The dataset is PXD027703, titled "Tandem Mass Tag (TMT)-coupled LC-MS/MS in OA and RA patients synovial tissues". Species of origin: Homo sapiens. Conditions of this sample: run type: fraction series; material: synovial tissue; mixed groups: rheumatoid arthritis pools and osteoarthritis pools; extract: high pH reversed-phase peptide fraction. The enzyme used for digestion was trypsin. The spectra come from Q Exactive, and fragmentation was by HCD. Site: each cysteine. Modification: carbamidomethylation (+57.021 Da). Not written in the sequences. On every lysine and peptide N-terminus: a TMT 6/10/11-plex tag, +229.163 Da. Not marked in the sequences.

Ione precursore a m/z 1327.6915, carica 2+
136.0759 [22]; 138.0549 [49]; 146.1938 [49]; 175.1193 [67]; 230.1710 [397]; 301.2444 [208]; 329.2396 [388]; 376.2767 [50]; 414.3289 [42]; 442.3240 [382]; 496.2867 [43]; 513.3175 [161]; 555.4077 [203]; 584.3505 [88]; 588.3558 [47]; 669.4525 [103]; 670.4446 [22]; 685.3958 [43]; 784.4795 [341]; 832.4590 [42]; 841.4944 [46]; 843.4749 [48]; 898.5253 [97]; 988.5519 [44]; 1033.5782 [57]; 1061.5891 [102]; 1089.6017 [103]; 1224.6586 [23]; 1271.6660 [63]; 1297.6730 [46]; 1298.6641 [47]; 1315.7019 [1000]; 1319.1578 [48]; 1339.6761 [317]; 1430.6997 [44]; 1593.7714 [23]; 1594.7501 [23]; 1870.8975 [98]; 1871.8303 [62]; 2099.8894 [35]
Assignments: 136.08 -> immonium Y; 175.12 -> y1; 230.17 -> tag ion; 301.24 -> a1; 329.24 -> b1; 414.33 -> a2; 442.32 -> b2; 496.29 -> y5-NH3; 513.32 -> y5; 555.41 -> b3; 584.35 -> y6; 669.45 -> b4; 685.40 -> y7; 784.48 -> b5; 832.46 -> y8; 841.49 -> b6; 898.53 -> b7; 988.55 -> y10; 1061.59 -> b8; 1089.60 -> y11; 1224.66 -> b9; 1297.67 -> y13-H2O; 1298.66 -> y13-NH3; 1315.70 -> y13; 1319.16 -> parent-NH3^2; 1339.68 -> b10; 1430.70 -> y14; 1593.77 -> y15; 1870.90 -> y18
Interpretation: VLLNDGGYYDPETGVFTAPLAGR - near certain, 99%
Mods: only the fixed ones; Theoretical neutral mass: 2653.3591 Da; Matched intensity: 90%; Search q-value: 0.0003; Protein match: EMILIN-1 (EMILIN1, Q9Y6C2); Organism: Homo sapiens; Precursor neutral mass: 2653.368 Da; Stretches of unproven order: P11-E12, G14-V15, P19-G22